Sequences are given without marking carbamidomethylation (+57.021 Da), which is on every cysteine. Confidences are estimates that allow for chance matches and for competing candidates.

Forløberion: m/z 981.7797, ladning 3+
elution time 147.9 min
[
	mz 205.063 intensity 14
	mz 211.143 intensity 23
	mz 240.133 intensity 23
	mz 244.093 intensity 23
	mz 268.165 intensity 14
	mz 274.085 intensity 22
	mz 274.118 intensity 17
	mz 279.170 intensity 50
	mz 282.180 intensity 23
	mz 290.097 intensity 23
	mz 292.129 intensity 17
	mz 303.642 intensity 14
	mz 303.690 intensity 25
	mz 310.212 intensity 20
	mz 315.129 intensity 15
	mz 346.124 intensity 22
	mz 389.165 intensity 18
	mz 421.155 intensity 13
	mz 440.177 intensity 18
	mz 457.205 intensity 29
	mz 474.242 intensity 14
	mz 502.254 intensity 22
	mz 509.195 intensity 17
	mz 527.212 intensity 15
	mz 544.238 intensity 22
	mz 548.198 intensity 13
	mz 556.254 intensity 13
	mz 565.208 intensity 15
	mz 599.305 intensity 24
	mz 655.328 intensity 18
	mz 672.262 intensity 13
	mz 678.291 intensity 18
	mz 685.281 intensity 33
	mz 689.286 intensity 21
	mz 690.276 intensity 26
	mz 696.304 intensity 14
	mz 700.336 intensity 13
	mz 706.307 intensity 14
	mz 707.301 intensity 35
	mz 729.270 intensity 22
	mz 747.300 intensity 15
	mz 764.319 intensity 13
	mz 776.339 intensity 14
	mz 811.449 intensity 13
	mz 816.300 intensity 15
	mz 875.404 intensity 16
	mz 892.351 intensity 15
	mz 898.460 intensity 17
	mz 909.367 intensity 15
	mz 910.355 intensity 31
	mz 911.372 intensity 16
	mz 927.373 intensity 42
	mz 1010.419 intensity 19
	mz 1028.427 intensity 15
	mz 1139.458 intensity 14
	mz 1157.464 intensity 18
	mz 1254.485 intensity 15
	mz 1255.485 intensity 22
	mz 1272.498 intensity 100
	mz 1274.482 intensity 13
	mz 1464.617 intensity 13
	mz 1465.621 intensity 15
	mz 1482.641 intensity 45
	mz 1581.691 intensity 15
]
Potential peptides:
1. AAANESYGYTEDPIVSSDIVGM(ox)SFGSLF (confidence 90%)
Modifications: oxidation on M22
Molecular formula: C130H191N29O47S
Matched intensity: 63%
Bonds covered: 11 of 27
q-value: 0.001
Source protein: Glyceraldehyde-3-phosphate dehydrogenase (gapC, Q8DVV3)
Location: 266-293
Protein's organism: Streptococcus mutans
Cleavage: one end was not made by the enzyme
Order not shown by the fragments: A1-E5, P13-I14, S16-S26, L27-F28
Labelled peaks: {"1272.498": "b12", "279.170": "y2", "1482.641": "b14", "927.373": "b9", "707.301": "b7", "910.355": "b9-NH3", "457.205": "b5", "690.276": "b7-NH3", "599.305": "internal PIVSSD", "290.097": "internal SSD", "211.143": "internal PI", "244.093": "internal NE", "346.124": "internal TED", "544.238": "b6", "1255.485": "b12-NH3", "689.286": "b7-H2O", "310.212": "internal PIV", "1010.419": "b10-H2O", "440.177": "b5-NH3", "389.165": "internal VSSD", "1157.464": "b11", "292.129": "internal SFG", "274.118": "internal SFG-H2O", "1465.621": "b14-NH3", "1254.485": "b12-H2O", "1028.427": "b10", "1581.691": "b15", "315.129": "internal ANE", "909.367": "b9-H2O", "527.212": "b6-NH3", "747.300": "b8-NH3", "205.063": "internal GM(ox)", "1139.458": "b11-H2O", "764.319": "b8", "1464.617": "b14-H2O"}

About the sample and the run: The origin of the sample is Streptococcus mutans serotype C. Sample conditions: material: cytoplasmic membrane; medium: Terleckyj defined medium; genotype: wild type. Enzyme: trypsin. Spectra from Q Exactive HF.